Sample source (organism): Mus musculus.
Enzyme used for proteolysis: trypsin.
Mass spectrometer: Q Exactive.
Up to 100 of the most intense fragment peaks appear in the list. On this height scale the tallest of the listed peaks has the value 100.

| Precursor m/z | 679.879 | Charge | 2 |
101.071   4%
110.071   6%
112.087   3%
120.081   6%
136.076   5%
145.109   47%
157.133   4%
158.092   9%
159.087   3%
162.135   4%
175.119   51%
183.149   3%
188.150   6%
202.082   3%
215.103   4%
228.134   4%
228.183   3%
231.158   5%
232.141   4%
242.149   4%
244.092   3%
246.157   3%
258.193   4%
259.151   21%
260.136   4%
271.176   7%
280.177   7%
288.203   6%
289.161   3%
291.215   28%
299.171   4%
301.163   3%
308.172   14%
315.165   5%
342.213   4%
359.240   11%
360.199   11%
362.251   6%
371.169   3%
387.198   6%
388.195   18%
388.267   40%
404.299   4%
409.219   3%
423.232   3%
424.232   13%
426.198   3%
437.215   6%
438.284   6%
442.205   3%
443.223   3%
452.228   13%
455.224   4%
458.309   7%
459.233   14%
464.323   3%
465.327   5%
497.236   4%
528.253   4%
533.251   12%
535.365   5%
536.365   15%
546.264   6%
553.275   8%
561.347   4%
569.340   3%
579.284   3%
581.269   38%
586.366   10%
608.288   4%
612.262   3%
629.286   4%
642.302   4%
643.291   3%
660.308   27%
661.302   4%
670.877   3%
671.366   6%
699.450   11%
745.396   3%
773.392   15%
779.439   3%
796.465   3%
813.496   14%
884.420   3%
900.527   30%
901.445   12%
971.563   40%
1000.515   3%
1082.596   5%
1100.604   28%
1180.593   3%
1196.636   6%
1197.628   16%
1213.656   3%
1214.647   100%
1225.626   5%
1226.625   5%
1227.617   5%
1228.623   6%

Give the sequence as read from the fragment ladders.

Charge 2+ and m/z 679.879 put the neutral mass of the precursor at 1357.743 Da.

The y series goes from the C-terminus, and its starting value is water plus a proton (19.018):
y1 175.119: +156.101 = R
y2 288.203: +113.084 = L/I
y3 359.240: +71.037 = A
y4 458.309: +99.069 = V
y5 586.366: +128.057 = Q
y6 699.450: +113.084 = L/I
y7 813.496: +114.046 = N
y8 900.527: +87.031 = S
y9 971.563: +71.036 = A
y10 1100.604: +129.041 = E
MH+ minus the last y ion: 258.15 = N with the terminal +144.10

From the N-terminus, the b series, with one proton (1.007) as its origin:
b1 259.151: +258.144 = N with the terminal +144.10
b2 388.195: +129.044 = E
b3 459.233: +71.038 = A
b4 546.264: +87.031 = S
b5 660.308: +114.044 = N
b6 773.392: +113.084 = L/I
b7 901.445: +128.053 = Q
b8 1000.515: +99.070 = V
From the final b ion to the whole peptide (MH+ minus water): 340.23 = an unresolved gap

Match = [iTRAQ4plex]-NEASNLQVAIR, mass (calc.) = 1357.744 Da. The masses do not tell L from I, so that choice is not read from the ladders.

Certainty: 99%
Annotated peaks: {"175.119": "y1+", "145.109": "whole tag", "971.563": "y9+", "900.527": "y8+", "1100.604": "y10+", "660.308": "b5+", "259.151": "b1+", "388.195": "b2+", "773.392": "b6+", "813.496": "y7+", "459.233": "b3+", "901.445": "b7+", "699.450": "y6+", "360.199": "a2+", "359.240": "y3+", "586.366": "y5+", "158.092": "y1-NH3+", "458.309": "y4+", "271.176": "y2-NH3+", "546.264": "b4+", "288.203": "y2+", "671.366": "p-NH3++", "1082.596": "y10-H2O+", "231.158": "a1+", "315.165": "SNL internal", "342.213": "y3-NH3+", "642.302": "b5-H2O+", "528.253": "b4-H2O+", "242.149": "LQ internal", "228.134": "NL internal", "299.171": "QVA internal", "101.071": "imm Q", "1000.515": "b8+", "443.223": "SNLQ internal", "442.205": "b3-NH3+", "884.420": "b7-NH3+", "202.082": "SN internal", "569.340": "y5-NH3+", "112.087": "imm R-NH3", "371.169": "b2-NH3+", "796.465": "y7-NH3+", "670.877": "p-H2O++", "745.396": "a6+"}